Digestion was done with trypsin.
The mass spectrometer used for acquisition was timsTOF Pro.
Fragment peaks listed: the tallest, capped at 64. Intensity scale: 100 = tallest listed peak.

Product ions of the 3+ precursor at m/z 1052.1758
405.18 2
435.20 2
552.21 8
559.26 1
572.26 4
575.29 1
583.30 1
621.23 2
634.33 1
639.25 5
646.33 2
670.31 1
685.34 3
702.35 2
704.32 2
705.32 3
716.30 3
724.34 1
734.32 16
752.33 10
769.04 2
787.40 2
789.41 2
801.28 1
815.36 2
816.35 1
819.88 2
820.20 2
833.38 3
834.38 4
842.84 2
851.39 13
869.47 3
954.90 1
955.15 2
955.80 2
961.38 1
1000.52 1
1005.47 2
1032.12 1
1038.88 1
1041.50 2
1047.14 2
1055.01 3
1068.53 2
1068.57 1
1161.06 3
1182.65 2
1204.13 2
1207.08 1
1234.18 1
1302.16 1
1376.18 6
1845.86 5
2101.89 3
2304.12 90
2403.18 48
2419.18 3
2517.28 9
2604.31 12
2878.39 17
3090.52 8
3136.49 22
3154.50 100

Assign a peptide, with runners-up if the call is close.
FEQM[Oxidation]SIVPVVYNYWDQAAQIALHMER
Estimated confidence: near certain
Competing matches: none found

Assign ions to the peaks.
435.20 (y_3); 572.26 (y_4); 685.34 (y_5); 869.47 (y_7); 1068.57 (y_9); 634.33 (y_11 2+); 1845.86 (y_15); 2304.12 (y_19); 2403.18 (y_20); 1302.16 (y_22 2+); 2878.39 (y_24); 405.18 (b_3); 552.21 (b_4); 639.25 (b_5); 752.33 (b_6); 851.39 (b_7); 621.23 (b_5-H2O); 734.32 (b_6-H2O); 787.40 (b_7-CH4SO); 833.38 (b_7-H2O); 834.38 (b_7-NH3); 3154.50 (precursor)

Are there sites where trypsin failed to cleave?
None.

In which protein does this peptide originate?
Complement C4B (Chido/Rodgers blood group) (c4b, A0A674E8Q3, Salmo trutta), residues 831 to 856; number of other genes with the same peptide: 1.